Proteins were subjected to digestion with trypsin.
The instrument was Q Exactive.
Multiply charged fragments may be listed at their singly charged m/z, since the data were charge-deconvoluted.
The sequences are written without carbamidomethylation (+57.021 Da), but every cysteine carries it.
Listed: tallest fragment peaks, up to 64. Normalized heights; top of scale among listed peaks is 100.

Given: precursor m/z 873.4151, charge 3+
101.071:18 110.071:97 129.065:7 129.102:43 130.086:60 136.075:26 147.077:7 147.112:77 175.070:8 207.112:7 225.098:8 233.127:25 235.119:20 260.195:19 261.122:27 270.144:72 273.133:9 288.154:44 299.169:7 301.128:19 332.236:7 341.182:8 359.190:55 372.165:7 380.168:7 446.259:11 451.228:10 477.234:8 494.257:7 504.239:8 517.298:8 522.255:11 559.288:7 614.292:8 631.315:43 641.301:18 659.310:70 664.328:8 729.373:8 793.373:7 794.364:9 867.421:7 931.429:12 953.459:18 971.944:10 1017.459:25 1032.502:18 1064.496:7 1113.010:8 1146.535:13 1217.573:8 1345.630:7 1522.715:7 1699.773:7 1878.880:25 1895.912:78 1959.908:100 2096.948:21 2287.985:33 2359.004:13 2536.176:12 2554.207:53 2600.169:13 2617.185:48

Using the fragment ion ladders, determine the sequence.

The precursor at m/z 873.4151 with charge 3+ has a neutral mass of 2617.223 Da.

The y series is read from the C-terminus and starts from water plus a proton (19.018):
y1 147.112: +128.094 = K
y2 260.195: +113.083 = L/I
y? 446.259: +186.064 = possibly W, or A + D, or E + G (order not shown)
y? 517.298: +71.039 = A
y? 664.328: +147.030 = M(+15.99)
y? 793.373: +129.045 = E
y? 1017.459: +224.086 = possibly H + S (order not shown)
y? 1959.908: +942.449 = a gap (residues unknown)
y? 2096.948: +137.040 = H
Beyond the last y ion, up to the whole peptide (MH+): 521.28 = a gap (residues unknown)

b fragments, read from the N-terminus, starting with one proton (1.007):
b2 175.070: +174.063 = possibly S + S
b3 288.154: +113.084 = L/I
b4 359.190: +71.036 = A
b5 522.255: +163.065 = Y
b6 659.310: +137.055 = H
b? 1032.502: +373.192 = a gap (residues unknown)
b? 1146.535: +114.033 = N
b? 1217.573: +71.038 = A
b? 1345.630: +128.057 = Q
b? 2287.985: +942.355 = a gap (residues unknown)
b? 2359.004: +71.019 = A
The gap from the last b ion to the whole peptide (MH+, less water) is 241.22, which corresponds to a gap (residues unknown)

Joining the ladders at b 1345.630 and y 1017.459: 256.15 = possibly K + Q (order not shown)
Joining the ladders at b 2287.985 and y 446.259: 115.01 = D

These singly charged ions give only part of the sequence: [gap 174.063]LAYH[gap 373.192]NAQ[gap 256.15][gap 224.086]EM(+15.99)ADALK. Read L as L or I.

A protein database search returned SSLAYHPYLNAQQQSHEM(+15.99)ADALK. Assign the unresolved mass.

The gap of 174.063 is SS, calculated 174.064.
The gap of 373.192 is PYL, calculated 373.200.
The gap of 256.15 is QQ, calculated 256.117.
The gap of 224.086 is SH, calculated 224.091.
The peptide's calculated mass is 2617.223 Da.

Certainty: near certain, 99%
Fragment ions: 1959.908 -> y17+; 110.071 -> imm. H; 1895.912 -> y17-CH4SO+; 147.112 -> y1+; 270.144 -> b3-H2O+; 659.310 -> b6+; 130.086 -> y1-NH3+; 359.190 -> b4+; 288.154 -> b3+; 129.102 -> y1-H2O+; 631.315 -> a6+; 2287.985 -> b20+; 261.122 -> PY internal; 136.075 -> imm. Y; 233.127 -> PY-CO internal; 1017.459 -> y9+; 2096.948 -> y18+; 235.119 -> HP internal; 301.128 -> YH internal; 260.195 -> y2+; 641.301 -> b6-H2O+; 101.071 -> imm. Q; 1032.502 -> b9+; 953.459 -> y9-CH4SO+; 1146.535 -> b10+; 2359.004 -> b21+; 522.255 -> b5+; 446.259 -> y4+; 971.944 -> y17-NH3++; 273.133 -> YH-CO internal; 225.098 -> SH internal; 729.373 -> y7-CH4SO+; 175.070 -> b2+; 341.182 -> b4-H2O+; 664.328 -> y6+; 1217.573 -> b11+; 517.298 -> y5+; 504.239 -> b5-H2O+; 1522.715 -> y14-CH4SO+; 147.077 -> a2+; 1699.773 -> y15+; 1345.630 -> b12+; 372.165 -> AYH internal; 793.373 -> y7+; 299.169 -> LNA internal; 494.257 -> a5+